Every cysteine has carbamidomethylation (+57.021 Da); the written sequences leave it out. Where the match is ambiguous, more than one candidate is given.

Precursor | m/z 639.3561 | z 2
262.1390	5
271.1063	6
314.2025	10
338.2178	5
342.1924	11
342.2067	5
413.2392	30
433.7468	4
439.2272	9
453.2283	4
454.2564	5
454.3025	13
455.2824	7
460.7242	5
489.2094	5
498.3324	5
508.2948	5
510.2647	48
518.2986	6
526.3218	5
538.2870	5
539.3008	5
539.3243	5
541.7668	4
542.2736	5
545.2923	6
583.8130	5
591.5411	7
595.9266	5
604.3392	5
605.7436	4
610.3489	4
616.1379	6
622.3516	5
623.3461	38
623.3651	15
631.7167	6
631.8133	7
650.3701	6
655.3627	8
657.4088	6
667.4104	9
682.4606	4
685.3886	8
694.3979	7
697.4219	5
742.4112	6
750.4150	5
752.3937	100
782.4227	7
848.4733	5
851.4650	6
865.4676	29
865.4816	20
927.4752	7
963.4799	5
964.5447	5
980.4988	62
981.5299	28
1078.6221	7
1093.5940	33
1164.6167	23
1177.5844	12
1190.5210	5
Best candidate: LALDLEIATYR
Posterior probability: 0.95
Competing matches: LALDIEIATYR, probability 0.05
Leucine and isoleucine cannot be told apart here.
PTMs: none; Calculated monoisotopic mass: 1276.7027 Da; Precursor error: -4.0 ppm; Explained intensity: 52%; Cleavages seen: 8 of 10; Order not fixed by the main ion series: T9-R11
Peak assignments (first sequence): {"b4": 413.2392, "y3": 439.2272, "y4": 510.2647, "b5": 526.3218, "y9-H2O++": 538.2870, "y5": 623.3461, "b6": 655.3627, "y6": 752.3937, "y7": 865.4816, "y8-NH3": 963.4799, "y8": 980.4988, "y9": 1093.5940, "y10": 1164.6167}

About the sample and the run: Sample organism: Homo sapiens. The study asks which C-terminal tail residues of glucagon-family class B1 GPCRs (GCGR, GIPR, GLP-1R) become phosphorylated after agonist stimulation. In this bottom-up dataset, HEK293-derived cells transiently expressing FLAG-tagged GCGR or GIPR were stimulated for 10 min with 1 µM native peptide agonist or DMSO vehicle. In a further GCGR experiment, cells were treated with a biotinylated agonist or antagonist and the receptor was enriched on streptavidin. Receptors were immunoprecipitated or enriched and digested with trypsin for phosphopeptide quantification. Recorded for this sample: strain: FreeStyle 293-F; material: cells; treatment: biotinylated GCGR agonist; dose: 1 µM; time: 10 min. The digestion used trypsin.